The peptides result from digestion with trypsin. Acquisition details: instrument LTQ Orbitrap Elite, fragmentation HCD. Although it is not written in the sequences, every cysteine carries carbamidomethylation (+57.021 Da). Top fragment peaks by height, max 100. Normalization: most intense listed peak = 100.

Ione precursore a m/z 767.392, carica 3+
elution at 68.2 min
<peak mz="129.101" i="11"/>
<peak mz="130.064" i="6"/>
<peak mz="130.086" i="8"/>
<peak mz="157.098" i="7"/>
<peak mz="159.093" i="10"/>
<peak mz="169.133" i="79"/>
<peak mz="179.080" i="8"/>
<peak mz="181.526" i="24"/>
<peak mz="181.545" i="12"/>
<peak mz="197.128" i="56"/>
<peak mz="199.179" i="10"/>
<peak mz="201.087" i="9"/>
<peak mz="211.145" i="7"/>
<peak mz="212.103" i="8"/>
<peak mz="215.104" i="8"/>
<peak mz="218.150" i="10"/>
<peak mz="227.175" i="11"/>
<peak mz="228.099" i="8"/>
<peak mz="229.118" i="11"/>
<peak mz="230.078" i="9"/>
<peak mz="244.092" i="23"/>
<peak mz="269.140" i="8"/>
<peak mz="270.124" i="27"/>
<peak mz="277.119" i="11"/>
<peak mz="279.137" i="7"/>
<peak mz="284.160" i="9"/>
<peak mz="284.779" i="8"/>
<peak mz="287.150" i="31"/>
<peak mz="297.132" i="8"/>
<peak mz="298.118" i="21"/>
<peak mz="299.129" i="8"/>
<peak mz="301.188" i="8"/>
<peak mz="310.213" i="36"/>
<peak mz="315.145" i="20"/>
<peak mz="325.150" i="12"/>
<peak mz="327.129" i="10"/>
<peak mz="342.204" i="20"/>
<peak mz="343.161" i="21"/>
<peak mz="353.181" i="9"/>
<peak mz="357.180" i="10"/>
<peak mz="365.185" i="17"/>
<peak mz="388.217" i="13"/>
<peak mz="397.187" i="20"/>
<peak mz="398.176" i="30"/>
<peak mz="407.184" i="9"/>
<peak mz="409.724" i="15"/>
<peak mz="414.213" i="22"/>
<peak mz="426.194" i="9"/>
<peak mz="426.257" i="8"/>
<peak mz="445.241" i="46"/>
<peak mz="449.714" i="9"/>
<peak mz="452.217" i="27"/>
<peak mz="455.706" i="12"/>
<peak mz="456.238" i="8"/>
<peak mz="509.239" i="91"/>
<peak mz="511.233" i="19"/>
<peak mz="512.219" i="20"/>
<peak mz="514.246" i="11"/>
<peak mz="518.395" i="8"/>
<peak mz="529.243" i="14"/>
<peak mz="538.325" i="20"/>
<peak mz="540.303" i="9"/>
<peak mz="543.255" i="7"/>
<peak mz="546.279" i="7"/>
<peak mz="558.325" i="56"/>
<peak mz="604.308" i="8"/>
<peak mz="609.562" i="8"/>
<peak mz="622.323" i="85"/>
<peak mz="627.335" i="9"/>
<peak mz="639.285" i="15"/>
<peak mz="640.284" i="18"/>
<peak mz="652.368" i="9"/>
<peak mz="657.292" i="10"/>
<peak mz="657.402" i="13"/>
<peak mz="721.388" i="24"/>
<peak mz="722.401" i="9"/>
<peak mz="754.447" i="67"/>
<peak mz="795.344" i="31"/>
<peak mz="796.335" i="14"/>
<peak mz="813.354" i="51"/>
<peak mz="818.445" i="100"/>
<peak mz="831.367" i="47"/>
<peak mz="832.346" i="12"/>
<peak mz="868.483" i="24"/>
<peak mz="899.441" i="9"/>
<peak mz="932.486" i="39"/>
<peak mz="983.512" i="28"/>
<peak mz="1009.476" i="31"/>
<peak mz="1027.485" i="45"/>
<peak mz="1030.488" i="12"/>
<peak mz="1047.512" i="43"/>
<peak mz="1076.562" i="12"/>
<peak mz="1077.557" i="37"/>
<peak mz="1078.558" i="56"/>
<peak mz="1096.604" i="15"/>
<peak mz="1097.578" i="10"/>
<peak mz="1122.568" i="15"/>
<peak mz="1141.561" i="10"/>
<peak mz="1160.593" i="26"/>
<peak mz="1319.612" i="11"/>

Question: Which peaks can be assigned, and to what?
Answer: 218.150 = y2, 365.185 = y3, 452.217 = y4, 509.239 = y5, 622.323 = y6, 721.388 = y7, 818.445 = y8, 409.724 = y8++, 932.486 = y9, 1047.512 = y10, 1160.593 = y11, 315.145 = b2, 414.213 = b3, 529.243 = b4, 657.292 = b5, 831.367 = b7, 1027.485 = b9, 129.101 = y1-H2O, 130.086 = y1-NH3, 301.188 = y3-CH4SO, 388.217 = y4-CH4SO, 445.241 = y5-CH4SO, 558.325 = y6-CH4SO, 604.308 = y6-H2O, 754.447 = y8-CH4SO, 868.483 = y9-CH4SO, 983.512 = y10-CH4SO, 1030.488 = y10-NH3, 1096.604 = y11-CH4SO, 1077.557 = y20-H2O++, 297.132 = b2-H2O, 298.118 = b2-NH3, 397.187 = b3-NH3, 511.233 = b4-H2O, 512.219 = b4-NH3, 639.285 = b5-H2O, 813.354 = b7-H2O, 1009.476 = b9-H2O, 1122.568 = b10-H2O, 287.150 = a2, 169.133 = int. PV-CO, 197.128 = int. PV, 199.179 = int. LL-CO, 212.103 = int. NP, 215.104 = int. VD, 227.175 = int. LL, 229.118 = int. LD, 230.078 = int. DN, 244.092 = int. DQ, 284.160 = int. SPV, 310.213 = int. PVL, 327.129 = int. DNP, 342.204 = int. LLD, 343.161 = int. VDQ, 538.325 = int. PVLLD, 652.368 = int. PVLLDN, 159.093 = imm. W

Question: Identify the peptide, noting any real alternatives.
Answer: QWVDQSSPVLLDNPVLGSM[Oxidation]AK (0.99)

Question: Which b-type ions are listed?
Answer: b2, b3, b4, b5, b7 and b9.

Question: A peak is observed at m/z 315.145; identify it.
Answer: m/z 315.145 is due to b2, that is, the first 2 residues (QW), charge 1+.

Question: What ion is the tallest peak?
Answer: Peak at m/z 818.445, assigned y8: the last 8 residues (PVLGSMAK), charge 1+.